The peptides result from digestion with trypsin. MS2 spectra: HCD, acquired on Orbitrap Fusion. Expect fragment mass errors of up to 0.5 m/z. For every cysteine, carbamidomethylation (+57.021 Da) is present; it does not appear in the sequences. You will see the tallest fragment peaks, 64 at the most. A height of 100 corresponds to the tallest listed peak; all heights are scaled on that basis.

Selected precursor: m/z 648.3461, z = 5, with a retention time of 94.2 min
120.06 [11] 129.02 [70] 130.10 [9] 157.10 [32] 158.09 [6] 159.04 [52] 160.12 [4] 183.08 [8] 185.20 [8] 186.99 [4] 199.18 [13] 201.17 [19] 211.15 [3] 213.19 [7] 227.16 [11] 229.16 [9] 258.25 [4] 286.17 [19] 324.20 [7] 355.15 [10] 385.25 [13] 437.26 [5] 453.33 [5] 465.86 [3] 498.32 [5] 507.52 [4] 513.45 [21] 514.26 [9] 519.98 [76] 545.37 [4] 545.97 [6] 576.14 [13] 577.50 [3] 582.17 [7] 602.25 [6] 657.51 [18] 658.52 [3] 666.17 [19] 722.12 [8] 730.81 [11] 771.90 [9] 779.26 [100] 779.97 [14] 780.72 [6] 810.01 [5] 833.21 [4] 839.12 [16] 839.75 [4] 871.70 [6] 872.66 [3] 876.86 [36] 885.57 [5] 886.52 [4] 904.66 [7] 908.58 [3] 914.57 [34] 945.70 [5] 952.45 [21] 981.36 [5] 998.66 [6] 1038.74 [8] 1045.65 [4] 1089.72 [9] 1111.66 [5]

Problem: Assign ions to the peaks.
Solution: {"y4": 513.45, "y7 +FED": 904.66, "y9 +GK": 1089.72, "y9 2+": 545.37, "y17 2+": 1038.74, "y21 3+": 839.12, "y22 3+ +L": 876.86, "y23 3+ +L": 914.57, "b2 +GV": 157.10, "b3 +E": 286.17, "b5 +VL": 498.32, "b9-H2O": 908.58, "b10-H2O": 1045.65, "a2": 129.02, "a3": 258.25, "y3 or b4": 385.25, "y11 2+ or b13-H2O 2+": 666.17, "Imm-F": 120.06, "Imm-W": 159.04, "y4 M+1": 514.26}

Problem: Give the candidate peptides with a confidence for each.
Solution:
#1 GVEVLLLSDHVDAFWPEQLGKFEDKPLR (0.99)